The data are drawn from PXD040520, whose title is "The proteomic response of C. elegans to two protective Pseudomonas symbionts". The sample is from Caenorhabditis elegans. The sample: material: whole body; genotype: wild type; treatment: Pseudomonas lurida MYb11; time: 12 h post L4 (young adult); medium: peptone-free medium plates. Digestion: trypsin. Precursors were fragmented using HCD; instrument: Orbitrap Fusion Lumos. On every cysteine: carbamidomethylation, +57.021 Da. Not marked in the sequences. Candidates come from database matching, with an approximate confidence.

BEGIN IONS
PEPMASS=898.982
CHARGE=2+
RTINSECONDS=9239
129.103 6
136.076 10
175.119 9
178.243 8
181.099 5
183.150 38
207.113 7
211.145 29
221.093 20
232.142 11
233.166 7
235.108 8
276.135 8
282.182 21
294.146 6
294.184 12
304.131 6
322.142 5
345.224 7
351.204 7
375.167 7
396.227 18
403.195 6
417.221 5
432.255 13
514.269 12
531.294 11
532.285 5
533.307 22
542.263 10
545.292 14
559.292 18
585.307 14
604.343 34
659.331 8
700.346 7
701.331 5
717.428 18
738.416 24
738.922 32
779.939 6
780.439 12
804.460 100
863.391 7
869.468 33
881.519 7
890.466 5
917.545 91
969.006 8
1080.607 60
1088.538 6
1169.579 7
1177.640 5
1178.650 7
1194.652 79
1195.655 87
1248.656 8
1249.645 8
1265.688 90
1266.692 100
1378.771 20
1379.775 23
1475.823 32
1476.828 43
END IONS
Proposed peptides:
#1 YGTPLANYLSLATSIGR [very high, 99%]
Mods: none
Calculated monoisotopic mass: 1795.9468 Da
Backbone bonds with an ion: 15 of 16
Source protein: Nucleoside hydrolase (Y43F8C.13, Q9XWN7)
Protein positions: 224-240
Species: Caenorhabditis elegans
Observed mass: 1795.949 Da
Annotation:
136.076	Y immonium
175.119	y1+
183.150	int PL-CO
211.145	int PL
221.093	b2+
232.142	y2+
282.182	int PLA
294.146	a3+
304.131	b3-H2O+
322.142	b3+
345.224	y3+
396.227	int PLAN
432.255	y4+
514.269	b5-H2O+
533.307	y5+
559.292	int PLANY
585.307	b6-H2O+
604.343	y6+
717.428	y7+
738.416	y14++
738.922	y14++ isotope
779.939	y15-H2O++
780.439	y15-H2O++ isotope
804.460	y8+
863.391	b8-NH3+
890.466	parent-NH3++
917.545	y9+
1080.607	y10+
1194.652	y11+
1195.655	y11+ isotope
1248.656	y12-NH3+
1265.688	y12+
1266.692	y12+ isotope
1378.771	y13+
1379.775	y13+ isotope
1475.823	y14+
1476.828	y14+ isotope